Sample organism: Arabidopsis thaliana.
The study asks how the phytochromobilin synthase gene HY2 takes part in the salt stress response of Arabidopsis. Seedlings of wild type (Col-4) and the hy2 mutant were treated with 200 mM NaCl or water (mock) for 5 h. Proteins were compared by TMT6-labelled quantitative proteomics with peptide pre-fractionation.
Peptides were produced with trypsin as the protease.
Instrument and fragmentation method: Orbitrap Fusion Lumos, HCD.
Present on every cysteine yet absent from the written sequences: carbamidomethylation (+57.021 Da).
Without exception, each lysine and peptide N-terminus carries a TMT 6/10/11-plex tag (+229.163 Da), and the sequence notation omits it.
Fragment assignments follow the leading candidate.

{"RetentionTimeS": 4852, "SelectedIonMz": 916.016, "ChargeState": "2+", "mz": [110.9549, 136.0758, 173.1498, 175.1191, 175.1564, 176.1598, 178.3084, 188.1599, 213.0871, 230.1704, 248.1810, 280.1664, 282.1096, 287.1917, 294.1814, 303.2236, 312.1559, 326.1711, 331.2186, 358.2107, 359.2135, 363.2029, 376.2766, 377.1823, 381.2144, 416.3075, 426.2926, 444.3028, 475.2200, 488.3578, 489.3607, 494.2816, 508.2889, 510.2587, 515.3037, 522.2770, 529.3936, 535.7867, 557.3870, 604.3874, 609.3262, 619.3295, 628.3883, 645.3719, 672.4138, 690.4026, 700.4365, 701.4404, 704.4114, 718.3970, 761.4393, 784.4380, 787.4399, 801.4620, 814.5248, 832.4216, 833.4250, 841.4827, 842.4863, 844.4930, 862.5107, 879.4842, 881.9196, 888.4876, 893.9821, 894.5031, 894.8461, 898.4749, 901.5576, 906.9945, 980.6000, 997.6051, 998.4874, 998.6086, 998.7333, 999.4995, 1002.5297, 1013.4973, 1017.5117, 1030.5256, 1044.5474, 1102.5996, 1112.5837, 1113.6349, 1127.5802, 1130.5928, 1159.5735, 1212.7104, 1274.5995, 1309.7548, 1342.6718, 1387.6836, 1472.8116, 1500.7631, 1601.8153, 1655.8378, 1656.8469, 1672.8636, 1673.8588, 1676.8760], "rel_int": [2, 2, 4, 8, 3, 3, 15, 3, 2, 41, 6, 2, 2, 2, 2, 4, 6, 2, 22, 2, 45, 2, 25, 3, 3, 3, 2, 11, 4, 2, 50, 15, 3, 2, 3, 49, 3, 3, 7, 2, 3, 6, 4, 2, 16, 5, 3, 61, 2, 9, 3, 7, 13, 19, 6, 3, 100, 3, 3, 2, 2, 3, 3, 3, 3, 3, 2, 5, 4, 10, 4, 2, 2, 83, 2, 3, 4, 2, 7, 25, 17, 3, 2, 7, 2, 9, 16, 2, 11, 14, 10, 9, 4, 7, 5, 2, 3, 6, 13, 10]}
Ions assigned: 833.4250 -> b(5); 998.6086 -> y(7); 701.4404 -> y(4); 489.3607 -> y(2); 522.2770 -> b(2); 359.2135 -> b(1); 230.1704 -> tag ion; 376.2766 -> y(1); 331.2186 -> a(1); 494.2816 -> a(2); 1309.7548 -> y(10); 1342.6718 -> b(10); 1130.5928 -> b(8); 718.3970 -> b(4); 1017.5117 -> b(7); 1113.6349 -> y(8); 814.5248 -> y(5); 619.3295 -> b(3); 312.1559 -> internal PVD; 690.4026 -> a(4); 901.5576 -> y(6); 980.6000 -> y(7)-H2O; 1472.8116 -> y(11); 475.2200 -> internal YPVD; 1102.5996 -> a(8); 609.3262 -> internal PVDPSL; 999.4995 -> b(7)-H2O; 326.1711 -> internal LPD; 213.0871 -> internal DP; 510.2587 -> internal PSLPD; 136.0758 -> imm. Y; 1212.7104 -> y(9); 1112.5837 -> b(8)-H2O; 604.3874 -> y(3)
Candidate: EYPVDPSLPDIK
Posterior probability: 0.99
PTMs: only the fixed ones; Calculated mass: 1830.0181 Da; Intensity explained: 63%; Bonds covered: 11 of 11; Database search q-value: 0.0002; Order taken from the database: none